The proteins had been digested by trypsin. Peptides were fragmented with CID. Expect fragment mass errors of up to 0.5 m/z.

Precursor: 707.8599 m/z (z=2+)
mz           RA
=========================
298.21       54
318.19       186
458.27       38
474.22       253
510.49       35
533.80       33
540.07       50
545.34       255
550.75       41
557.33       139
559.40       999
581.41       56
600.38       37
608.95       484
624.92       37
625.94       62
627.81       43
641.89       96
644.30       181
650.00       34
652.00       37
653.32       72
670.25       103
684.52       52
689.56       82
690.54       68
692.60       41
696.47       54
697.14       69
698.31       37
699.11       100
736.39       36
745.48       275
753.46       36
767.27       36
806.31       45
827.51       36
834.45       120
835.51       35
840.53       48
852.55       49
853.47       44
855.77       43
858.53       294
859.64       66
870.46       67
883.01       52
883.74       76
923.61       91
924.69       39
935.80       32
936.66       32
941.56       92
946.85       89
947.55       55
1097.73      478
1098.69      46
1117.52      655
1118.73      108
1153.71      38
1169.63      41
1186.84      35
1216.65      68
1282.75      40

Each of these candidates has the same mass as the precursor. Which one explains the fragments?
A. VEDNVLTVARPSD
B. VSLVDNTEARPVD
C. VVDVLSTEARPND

VEDNVLTVARPSD, labeled A. b and y ions matched: 13 for A, 2 for B and 2 for C.

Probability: 99%
Annotation: y3 318.19; y4 474.22; y5 545.34; y6 644.30; y7 745.48; y8 858.53; b4 458.27; b5 557.33; b6 670.25; b8 870.46; b9 941.56; b10 1097.73; y8-H2O 840.53; y11-NH3 1169.63; b6-NH3 653.32; b7-H2O 753.46; b8-H2O 852.55; b9-H2O 923.61; prec-H2O++ 699.11; y8 M+1 859.64; b9-H2O M+1 924.69; b10 M+1 1098.69